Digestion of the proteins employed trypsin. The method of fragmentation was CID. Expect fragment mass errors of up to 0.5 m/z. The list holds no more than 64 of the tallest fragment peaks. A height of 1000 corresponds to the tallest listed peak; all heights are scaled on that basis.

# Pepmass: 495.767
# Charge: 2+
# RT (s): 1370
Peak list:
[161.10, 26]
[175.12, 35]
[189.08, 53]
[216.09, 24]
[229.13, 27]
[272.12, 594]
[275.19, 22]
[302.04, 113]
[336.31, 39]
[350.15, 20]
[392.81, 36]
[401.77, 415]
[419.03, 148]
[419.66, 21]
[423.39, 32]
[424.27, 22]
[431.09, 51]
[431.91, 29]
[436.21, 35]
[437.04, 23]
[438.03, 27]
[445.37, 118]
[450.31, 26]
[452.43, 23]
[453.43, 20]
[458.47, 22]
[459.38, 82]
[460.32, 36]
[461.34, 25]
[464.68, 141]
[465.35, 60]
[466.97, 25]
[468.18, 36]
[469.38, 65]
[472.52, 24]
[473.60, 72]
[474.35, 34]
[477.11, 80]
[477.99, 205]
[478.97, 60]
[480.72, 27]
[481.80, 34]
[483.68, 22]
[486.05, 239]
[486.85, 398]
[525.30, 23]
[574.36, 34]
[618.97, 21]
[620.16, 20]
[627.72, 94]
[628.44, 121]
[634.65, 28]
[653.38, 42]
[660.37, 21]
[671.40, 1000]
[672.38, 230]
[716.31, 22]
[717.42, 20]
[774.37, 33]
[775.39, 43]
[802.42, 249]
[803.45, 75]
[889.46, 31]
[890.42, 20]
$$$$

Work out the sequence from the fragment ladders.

For the precursor at m/z 495.767 in charge state 2+, the neutral mass is 989.519 Da.

y ladder (C-terminus first), start = water + proton (19.018):
y2 275.19: +256.17 = tentatively K/Q + K/Q
y4 459.38: +184.19 = a gap that could be A + L/I, or P + S
y5 574.36: +114.98 = D
y6 671.40: +97.04 = P
y7 802.42: +131.02 = M
y8 889.46: +87.04 = S
MH+ - last y ion: 101.07 = T

b series from the N-terminal end, starting value H+ (1.007):
b2 189.08: +188.07 = a gap that could be G + M, or S + T
b? 716.31: +527.23 = a stretch that the mass alone does not identify
From the final b ion to the whole peptide (MH+ minus water): 256.21 = tentatively K/Q + K/Q

Reading, N- to C-terminus: TSMPD[184.19 Da][256.17 Da] (unresolved stretches are given as masses).

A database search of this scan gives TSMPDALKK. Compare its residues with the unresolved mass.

AL weighs 184.121, for the gap of 184.19.
KK weighs 256.190, for the gap of 256.17.
The whole peptide comes to 989.522 Da, against 989.519 measured.

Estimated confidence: very strong, 99%
Interpreted peaks: 275.19 is y2 | 459.38 is y4 | 574.36 is y5 | 671.40 is y6 | 802.42 is y7 | 401.77 is y7++ | 889.46 is y8 | 445.37 is y8++ | 189.08 is b2 | 716.31 is b7 | 653.38 is y6-H2O | 302.04 is b3-H2O | 161.10 is a2 | 486.85 is precursor-H2O++ | 672.38 is y6 M+1 | 803.45 is y7 M+1 | 890.42 is y8 M+1